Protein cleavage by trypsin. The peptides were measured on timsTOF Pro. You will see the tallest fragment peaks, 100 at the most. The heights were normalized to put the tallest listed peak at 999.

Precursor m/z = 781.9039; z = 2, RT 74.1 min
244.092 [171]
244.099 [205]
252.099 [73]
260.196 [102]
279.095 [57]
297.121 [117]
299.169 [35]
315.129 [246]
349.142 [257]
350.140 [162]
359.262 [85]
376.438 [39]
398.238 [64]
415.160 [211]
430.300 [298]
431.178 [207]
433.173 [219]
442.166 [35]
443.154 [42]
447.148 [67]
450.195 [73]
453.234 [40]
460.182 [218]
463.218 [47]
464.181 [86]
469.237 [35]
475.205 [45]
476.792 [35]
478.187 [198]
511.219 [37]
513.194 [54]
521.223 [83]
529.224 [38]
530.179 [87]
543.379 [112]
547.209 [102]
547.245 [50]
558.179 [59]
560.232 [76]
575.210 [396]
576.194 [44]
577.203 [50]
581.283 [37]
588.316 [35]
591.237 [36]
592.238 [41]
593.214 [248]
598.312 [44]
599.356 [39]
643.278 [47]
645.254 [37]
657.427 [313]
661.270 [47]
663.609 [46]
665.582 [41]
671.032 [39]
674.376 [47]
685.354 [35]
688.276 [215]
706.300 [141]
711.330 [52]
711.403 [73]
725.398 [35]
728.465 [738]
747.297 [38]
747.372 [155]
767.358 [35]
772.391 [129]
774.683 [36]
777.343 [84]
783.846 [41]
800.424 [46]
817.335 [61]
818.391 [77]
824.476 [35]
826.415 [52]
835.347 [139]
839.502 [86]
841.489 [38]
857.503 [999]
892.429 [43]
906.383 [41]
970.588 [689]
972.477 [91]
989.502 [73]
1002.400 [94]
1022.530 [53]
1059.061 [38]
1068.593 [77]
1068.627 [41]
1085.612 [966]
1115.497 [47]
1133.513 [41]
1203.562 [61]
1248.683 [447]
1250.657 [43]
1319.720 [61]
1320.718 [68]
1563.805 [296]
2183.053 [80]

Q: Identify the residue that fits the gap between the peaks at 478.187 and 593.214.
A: A difference of 115.027 is observed; it matches aspartate (D), residue mass 115.027.

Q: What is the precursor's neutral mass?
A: The expression (m/z − 1.00728) × 2 evaluates to 1561.793 Da.

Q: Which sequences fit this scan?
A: {"ENAYDLEANLAVLK": 0.99}

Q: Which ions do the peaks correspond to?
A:
y2	260.196
y3	359.262
y4	430.300
y5	543.379
y6	657.427
y7	728.465
y8	857.503
y9	970.588
y10	1085.612
y11	1248.683
y12	1319.720
b2	244.092
b3	315.129
b4	478.187
b5	593.214
b6	706.300
b7	835.347
b8	906.383
b10	1133.513
y8-H2O	839.502
y9-H2O²⁺	476.792
y10-NH3	1068.593
b3-H2O	297.121
b4-H2O	460.182
b5-H2O	575.210
b5-NH3	576.194
b7-H2O	817.335
b9-H2O	1002.400
b10-H2O	1115.497
a4	450.195
int. YD	279.095
int. ANL	299.169
int. NLAV	398.238
int. AYDL	463.218
int. YDLE	521.223
y12 isotope	1320.718

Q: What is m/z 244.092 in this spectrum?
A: Ion b2 is the peak at m/z 244.092: the first 2 residues (EN), charge 1+.

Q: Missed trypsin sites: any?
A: Missed cleavages: none.

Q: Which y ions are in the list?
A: y2, y3, y4, y5, y6, y7, y8, y9, y10, y11 and y12.

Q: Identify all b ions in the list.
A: b2, b3, b4, b5, b6, b7, b8 and b10.